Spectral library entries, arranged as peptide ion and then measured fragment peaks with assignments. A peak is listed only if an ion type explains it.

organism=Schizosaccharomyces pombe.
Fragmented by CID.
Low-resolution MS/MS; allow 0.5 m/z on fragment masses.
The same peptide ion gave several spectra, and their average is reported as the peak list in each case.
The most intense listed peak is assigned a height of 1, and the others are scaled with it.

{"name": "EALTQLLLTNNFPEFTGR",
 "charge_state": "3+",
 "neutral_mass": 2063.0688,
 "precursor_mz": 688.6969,
 "peak_list": [[706.3, 1.000, "y6+"], [648.7, 0.870, "y11++"], [707.4, 0.366, "y6+ M+1"], [882.4, 0.315, "b8+"], [751.3, 0.313, "b7-H2O+"], [353.8, 0.286, "y6++"], [769.3, 0.276, "b7+"], [591.6, 0.252, "y10++"], [853.3, 0.179, "y7+"], [770.3, 0.173, "b7+ M+1"], [638.4, 0.172, "b6-H2O+"], [864.3, 0.153, "b8-H2O+"], [541.5, 0.151, "y9++"], [865.3, 0.099, "b8-H2O+ M+1"], [525.1, 0.098, "b5-H2O+"], [656.4, 0.093, "b6+"], [427.5, 0.087, "y7++"], [917.0, 0.078, "b16++"], [1358.7, 0.076, "b12+"], [609.4, 0.073, "y5+"], [965.5, 0.060, "b9-H2O+"], [761.5, 0.052, "y13++"], [875.8, 0.050, "y15++"], [333.3, 0.049, "y3+"], [983.4, 0.047, "b9+"], [866.6, 0.039, "b15++"], [966.4, 0.034, "b9-H2O+ M+1"]]}
Confidence: very strong